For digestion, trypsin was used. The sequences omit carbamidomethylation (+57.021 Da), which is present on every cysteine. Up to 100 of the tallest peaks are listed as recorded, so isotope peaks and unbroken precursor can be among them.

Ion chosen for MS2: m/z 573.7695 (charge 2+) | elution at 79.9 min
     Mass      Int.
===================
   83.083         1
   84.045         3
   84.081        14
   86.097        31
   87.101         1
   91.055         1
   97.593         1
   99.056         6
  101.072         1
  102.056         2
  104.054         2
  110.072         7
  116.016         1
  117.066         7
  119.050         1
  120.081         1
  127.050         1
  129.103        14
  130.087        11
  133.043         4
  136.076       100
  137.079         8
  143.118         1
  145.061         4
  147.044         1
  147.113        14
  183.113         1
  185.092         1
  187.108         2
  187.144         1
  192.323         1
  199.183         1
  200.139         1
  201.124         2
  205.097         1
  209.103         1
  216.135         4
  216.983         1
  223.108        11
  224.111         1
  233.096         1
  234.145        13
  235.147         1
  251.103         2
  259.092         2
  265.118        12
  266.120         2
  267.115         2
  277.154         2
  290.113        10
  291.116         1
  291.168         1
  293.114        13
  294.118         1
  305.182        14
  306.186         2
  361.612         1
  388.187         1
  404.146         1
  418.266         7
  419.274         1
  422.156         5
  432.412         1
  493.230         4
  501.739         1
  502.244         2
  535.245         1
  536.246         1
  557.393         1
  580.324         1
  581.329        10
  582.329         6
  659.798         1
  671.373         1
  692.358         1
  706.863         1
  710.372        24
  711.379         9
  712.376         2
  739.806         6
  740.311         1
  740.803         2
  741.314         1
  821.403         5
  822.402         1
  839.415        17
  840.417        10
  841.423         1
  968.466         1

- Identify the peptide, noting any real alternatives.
  GSYEEYLASK
Match confidence: 99%

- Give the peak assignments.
  136.076 is immonium Y, 86.097 is immonium L/I, 710.372 is y6, 839.415 is y7, 129.103 is y1-H2O, 305.182 is y3, 84.081 is immonium K-NH3, 147.113 is y1, 234.145 is y2, 293.114 is int YE, 265.118 is int YE-CO, 130.087 is y1-NH3, 223.108 is int SY-CO, 581.329 is y5, 840.417 is y7 iso1, 290.113 is b3-H2O, 711.379 is y6 iso1, 137.079 is immonium Y iso1, 117.066 is a2, 418.266 is y4, 582.329 is y5 iso1, 422.156 is int YEE, 821.403 is y7-H2O, 145.061 is b2, 216.135 is y2-H2O, 493.230 is y8-NH3++, 84.045 is immonium E-H2O, 259.092 is int EE, 306.186 is y3 iso1, 251.103 is int SY, 266.120 is int YE-CO iso1, 102.056 is immonium E, 277.154 is int YL, 127.050 is b2-H2O, 822.402 is y7-H2O iso1, 692.358 is y6-H2O, 235.147 is y2 iso1, 291.168 is y5++, 841.423 is y7 iso2, 294.118 is int YE iso1, 404.146 is int YEE-H2O, 501.739 is y8++, 291.116 is b3-H2O iso1, 224.111 is int SY-CO iso1, 87.101 is immonium L/I iso1

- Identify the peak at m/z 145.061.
  m/z 145.061 is assigned as b2, that is, the first 2 residues (GS), charge 1+.

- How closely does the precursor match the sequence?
  The calculated m/z comes out at 573.7693, for an error of +0.3 ppm.

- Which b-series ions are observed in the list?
  b2.

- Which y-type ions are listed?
  y1, y2, y3, y4, y5, y6, y7 and y8.